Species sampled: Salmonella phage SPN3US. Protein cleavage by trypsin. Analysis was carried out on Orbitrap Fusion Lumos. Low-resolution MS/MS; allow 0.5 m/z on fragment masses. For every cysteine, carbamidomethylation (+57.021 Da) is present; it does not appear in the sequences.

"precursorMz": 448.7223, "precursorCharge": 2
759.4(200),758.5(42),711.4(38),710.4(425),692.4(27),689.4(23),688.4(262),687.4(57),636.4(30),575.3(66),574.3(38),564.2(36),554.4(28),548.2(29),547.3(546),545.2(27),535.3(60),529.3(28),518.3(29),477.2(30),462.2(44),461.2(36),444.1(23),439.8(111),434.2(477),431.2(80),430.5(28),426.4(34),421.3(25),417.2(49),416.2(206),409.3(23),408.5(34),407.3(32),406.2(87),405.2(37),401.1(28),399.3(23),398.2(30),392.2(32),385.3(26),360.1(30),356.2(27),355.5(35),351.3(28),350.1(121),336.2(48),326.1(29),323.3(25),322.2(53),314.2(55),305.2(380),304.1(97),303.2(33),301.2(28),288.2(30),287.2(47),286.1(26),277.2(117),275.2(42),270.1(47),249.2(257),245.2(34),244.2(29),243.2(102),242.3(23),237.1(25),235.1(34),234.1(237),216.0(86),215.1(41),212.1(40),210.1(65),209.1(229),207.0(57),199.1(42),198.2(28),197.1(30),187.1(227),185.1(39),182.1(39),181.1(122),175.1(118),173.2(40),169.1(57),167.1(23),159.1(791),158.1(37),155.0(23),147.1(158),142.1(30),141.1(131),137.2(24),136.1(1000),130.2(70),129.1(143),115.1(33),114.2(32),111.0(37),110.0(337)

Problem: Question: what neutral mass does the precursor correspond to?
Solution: M = (m/z − 1.00728) × 2 = 895.430 Da.

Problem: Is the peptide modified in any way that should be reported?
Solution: No.

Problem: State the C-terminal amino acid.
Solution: That is lysine (K).

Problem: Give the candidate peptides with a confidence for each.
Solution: DAYIEASK
Est. probability: 0.99

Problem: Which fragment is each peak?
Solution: 129.1 -> y1-H2O, 136.1 -> imm Y, 147.1 -> y1, 159.1 -> a2, 169.1 -> b2-H2O, 187.1 -> b2, 216.0 -> y2-H2O, 234.1 -> y2, 305.2 -> y3, 322.2 -> a3, 350.1 -> b3, 351.3 -> b3 isotope, 416.2 -> y4-H2O, 434.2 -> y4, 439.8 -> prec-H2O^2+, 529.3 -> y5-H2O, 547.3 -> y5, 548.2 -> y5 isotope, 692.4 -> y6-H2O, 710.4 -> y6, 711.4 -> y6 isotope

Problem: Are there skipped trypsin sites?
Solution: Count: 0.

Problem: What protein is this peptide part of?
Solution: Uncharacterized protein (SPN3US_0047, G5DEE0), residues 179 to 186.